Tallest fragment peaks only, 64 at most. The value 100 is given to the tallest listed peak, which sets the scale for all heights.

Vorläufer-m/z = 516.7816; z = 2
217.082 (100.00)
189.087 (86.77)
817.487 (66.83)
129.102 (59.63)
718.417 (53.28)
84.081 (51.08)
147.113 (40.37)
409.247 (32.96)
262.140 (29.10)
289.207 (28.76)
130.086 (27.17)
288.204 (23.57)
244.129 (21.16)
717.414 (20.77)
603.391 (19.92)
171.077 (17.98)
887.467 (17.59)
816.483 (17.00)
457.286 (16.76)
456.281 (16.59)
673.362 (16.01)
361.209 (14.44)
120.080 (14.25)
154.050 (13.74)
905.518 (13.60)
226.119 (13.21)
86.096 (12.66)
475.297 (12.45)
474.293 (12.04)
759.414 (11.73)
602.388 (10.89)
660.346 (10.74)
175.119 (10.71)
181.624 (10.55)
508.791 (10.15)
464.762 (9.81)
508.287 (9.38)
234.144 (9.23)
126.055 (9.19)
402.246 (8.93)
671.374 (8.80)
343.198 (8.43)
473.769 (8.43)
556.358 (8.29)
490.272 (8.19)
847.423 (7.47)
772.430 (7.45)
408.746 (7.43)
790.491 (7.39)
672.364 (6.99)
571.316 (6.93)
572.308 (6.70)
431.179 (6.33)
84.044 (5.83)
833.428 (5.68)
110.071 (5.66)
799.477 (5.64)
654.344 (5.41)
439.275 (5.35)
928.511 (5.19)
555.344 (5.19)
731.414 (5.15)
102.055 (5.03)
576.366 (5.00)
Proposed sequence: SEVDKLVDK
How sure: firm
Modified residues: none
Chemical formula: C44H77N11O17
Precursor error: -1.2 ppm
Cleavages seen: 7 of 8
Precursor neutral mass: 1031.549 Da
Residues the ladder does not order: S1-E2
Annotation:
* 147.113 = y1
* 262.140 = y2
* 361.209 = y3
* 474.293 = y4
* 602.388 = y5
* 717.414 = y6
* 816.483 = y7
* 408.746 = y7^2
* 217.082 = b2
* 431.179 = b4
* 672.364 = b6
* 129.102 = y1-H2O
* 130.086 = y1-NH3
* 244.129 = y2-H2O
* 343.198 = y3-H2O
* 456.281 = y4-H2O
* 654.344 = b6-H2O
* 189.087 = a2
* 84.044 = imm E-H2O
* 84.081 = imm K-NH3
* 86.096 = imm L/I
* 102.055 = imm E

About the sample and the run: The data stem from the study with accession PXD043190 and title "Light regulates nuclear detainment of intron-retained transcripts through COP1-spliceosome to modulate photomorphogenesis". Biological source: Arabidopsis thaliana. Sample details: genotype: DCS1 overexpression (YFP tag); treatment: immunoprecipitation bait DCS1 (YFP tag). The digest was prepared with trypsin. The spectra come from Orbitrap Fusion, and fragmentation was by HCD.